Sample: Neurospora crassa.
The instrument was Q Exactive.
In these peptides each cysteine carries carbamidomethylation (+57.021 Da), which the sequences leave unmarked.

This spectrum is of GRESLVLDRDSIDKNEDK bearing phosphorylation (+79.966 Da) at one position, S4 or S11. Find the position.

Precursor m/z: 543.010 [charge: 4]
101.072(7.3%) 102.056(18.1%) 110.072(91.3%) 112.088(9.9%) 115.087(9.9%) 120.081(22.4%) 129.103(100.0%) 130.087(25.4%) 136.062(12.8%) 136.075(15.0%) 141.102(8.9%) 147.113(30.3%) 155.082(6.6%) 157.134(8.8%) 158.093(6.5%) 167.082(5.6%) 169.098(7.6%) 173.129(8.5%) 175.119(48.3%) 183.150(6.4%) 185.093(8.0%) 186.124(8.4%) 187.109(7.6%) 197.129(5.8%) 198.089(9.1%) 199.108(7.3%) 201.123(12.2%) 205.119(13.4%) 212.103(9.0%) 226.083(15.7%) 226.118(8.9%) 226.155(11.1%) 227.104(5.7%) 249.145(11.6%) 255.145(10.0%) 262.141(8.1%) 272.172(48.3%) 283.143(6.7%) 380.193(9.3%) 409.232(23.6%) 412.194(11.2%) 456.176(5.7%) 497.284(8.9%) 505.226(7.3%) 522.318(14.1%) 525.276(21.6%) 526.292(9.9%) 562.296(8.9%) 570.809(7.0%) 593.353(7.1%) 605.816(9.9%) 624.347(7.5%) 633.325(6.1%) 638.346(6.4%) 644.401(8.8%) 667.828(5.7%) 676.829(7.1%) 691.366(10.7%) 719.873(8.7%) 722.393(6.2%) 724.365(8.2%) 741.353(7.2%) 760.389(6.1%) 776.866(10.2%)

Checked against y11++ at 667.828 and y12++ at 724.365: S4 fits, no fit for S11. It sits on S4: GRES(+79.97)LVLDRDSIDKNEDK.

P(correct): 99%
Assigned peaks: {"Imm-E": 102.056, "Imm-R-NH3": 112.088, "y1-H2O+": 129.103, "y1-NH3+": 130.087, "y1+": 147.113, "y2+": 262.141, "b4-H3PO4+": 412.194, "y4+": 505.226, "b5-H3PO4+": 525.276, "b10-H3PO4++": 562.296, "b11-H3PO4++": 605.816, "b6-H3PO4+": 624.347, "y5+": 633.325, "y11++": 667.828, "b13-H3PO4++": 719.873, "y12++": 724.365}